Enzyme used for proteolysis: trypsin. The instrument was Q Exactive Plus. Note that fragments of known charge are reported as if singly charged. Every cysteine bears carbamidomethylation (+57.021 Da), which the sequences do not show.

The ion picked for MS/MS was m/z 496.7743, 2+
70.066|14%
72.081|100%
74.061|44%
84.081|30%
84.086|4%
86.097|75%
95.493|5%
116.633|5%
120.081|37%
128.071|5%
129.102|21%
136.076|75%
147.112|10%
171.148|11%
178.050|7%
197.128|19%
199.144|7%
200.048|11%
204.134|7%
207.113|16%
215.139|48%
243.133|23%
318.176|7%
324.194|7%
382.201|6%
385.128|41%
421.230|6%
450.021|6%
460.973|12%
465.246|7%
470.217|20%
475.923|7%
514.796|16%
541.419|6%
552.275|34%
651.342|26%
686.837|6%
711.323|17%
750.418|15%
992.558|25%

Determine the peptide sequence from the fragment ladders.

Given a precursor m/z of 496.7743 and a charge of 2+, the neutral mass equals 991.534 Da.

Reading from the C-terminal end, the y series starts at water plus a proton (19.018):
y1 147.112: +128.094 = K
y2 204.134: +57.022 = G
y3 318.176: +114.042 = N
y4 465.246: +147.070 = F
y5 552.275: +87.029 = S
y6 651.342: +99.067 = V
y7 750.418: +99.076 = V
Subtract the last y ion from the whole peptide (MH+): 242.12 = a gap that fits E + L/I, or K + N (order open)

Together the steps give [242.12 Da]VVSFNGK, with each open stretch written as its mass.

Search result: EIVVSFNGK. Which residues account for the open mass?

242.12 Da is EI, whose residues add up to 242.127.
The whole peptide comes to 991.534 Da, against 991.534 measured.

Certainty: probable, 95%
Assignments:
147.112: y1
204.134: y2
318.176: y3
465.246: y4
552.275: y5
651.342: y6
750.418: y7
243.133: b2
129.102: y1-H2O
324.194: b3-H2O
215.139: a2
171.148: int(VV-CO)
199.144: int(VV)
72.081: immonium V
84.081: immonium K-NH3
86.097: immonium L/I
120.081: immonium F